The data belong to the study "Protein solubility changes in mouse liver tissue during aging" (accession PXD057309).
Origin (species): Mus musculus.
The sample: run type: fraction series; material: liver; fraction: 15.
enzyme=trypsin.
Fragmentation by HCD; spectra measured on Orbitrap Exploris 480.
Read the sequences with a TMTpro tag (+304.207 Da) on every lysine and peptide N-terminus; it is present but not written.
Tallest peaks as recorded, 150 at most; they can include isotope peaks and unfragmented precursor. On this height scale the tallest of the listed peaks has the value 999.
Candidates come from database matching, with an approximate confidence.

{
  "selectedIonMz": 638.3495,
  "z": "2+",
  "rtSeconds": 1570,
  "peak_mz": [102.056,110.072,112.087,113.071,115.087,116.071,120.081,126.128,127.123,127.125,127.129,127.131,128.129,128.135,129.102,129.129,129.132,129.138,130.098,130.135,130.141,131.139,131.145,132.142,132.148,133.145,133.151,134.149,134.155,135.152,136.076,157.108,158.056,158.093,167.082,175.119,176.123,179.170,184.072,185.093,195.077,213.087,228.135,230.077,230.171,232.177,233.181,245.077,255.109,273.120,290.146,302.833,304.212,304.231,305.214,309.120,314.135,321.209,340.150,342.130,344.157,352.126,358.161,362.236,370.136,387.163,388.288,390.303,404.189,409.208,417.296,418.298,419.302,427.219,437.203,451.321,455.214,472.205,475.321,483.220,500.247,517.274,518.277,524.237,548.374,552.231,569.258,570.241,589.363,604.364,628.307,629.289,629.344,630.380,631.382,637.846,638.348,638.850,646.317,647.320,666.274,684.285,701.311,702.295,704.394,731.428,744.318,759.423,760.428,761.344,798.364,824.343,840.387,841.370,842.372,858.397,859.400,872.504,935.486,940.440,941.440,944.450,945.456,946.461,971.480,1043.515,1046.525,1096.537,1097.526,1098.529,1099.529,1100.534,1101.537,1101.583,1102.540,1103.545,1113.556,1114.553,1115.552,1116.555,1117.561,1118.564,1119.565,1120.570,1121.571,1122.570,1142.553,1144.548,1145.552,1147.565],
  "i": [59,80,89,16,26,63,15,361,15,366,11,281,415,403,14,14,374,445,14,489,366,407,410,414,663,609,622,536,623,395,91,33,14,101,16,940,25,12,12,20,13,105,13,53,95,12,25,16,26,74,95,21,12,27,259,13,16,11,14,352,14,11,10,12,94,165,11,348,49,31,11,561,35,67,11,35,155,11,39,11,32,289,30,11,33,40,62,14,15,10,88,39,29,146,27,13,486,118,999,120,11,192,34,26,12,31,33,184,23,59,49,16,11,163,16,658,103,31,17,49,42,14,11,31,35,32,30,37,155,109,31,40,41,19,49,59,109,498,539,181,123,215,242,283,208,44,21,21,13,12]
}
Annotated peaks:
mz,ion
175.119,y1
290.146,y2
404.189,y3
517.274,y4
646.317,y5
761.344,y6
858.397,y7
418.298,b1
630.380,b3
759.423,b4
872.504,b5
1101.583,b7
157.108,y1-H2O
158.093,y1-NH3
273.120,y2-NH3
387.163,y3-NH3
500.247,y4-NH3
628.307,y5-H2O
629.289,y5-NH3
744.318,y6-NH3
840.387,y7-H2O
841.370,y7-NH3
390.303,a1
731.428,a4
629.344,precursor-H2O^2+
638.348,precursor^2+
185.093,internal-PD-CO
213.087,internal-PD
228.135,internal-IN
230.077,internal-ND
245.077,internal-DE
340.150,internal-DEI-H2O
342.130,internal-PDE
358.161,internal-DEI
455.214,internal-PDEI
472.205,internal-DEIN
569.258,internal-PDEIN
684.285,internal-PDEIND
102.056,E immonium
112.087,R-NH3 immonium
305.214,whole tag
126.128,reporter ion
127.123,reporter ion
127.125,reporter ion
127.129,reporter ion
127.131,reporter ion
128.129,reporter ion
128.135,reporter ion
129.129,reporter ion
129.132,reporter ion
129.138,reporter ion
130.135,reporter ion
130.141,reporter ion
131.139,reporter ion
131.145,reporter ion
132.142,reporter ion
132.148,reporter ion
133.145,reporter ion
133.151,reporter ion
134.149,reporter ion
134.155,reporter ion
135.152,reporter ion
176.123,y1 13C
419.302,b1 13C
518.277,y4 13C
631.382,b3 13C
638.850,precursor^2+ 13C
647.320,y5 13C
760.428,b4 13C
842.372,y7-NH3 13C
859.400,y7 13C
Proposed peptide: IPDEINDR
Confidence: very high
Next best: none
Monoisotopic mass: 1274.6791 Da
Backbone bonds with an ion: 7 of 7
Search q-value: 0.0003
Protein match: Programmed cell death protein 10 (Pdcd10, Q8VE70)
Organism: Mus musculus
Neutral mass: 1274.684 Da
Residues whose order the peaks leave open: none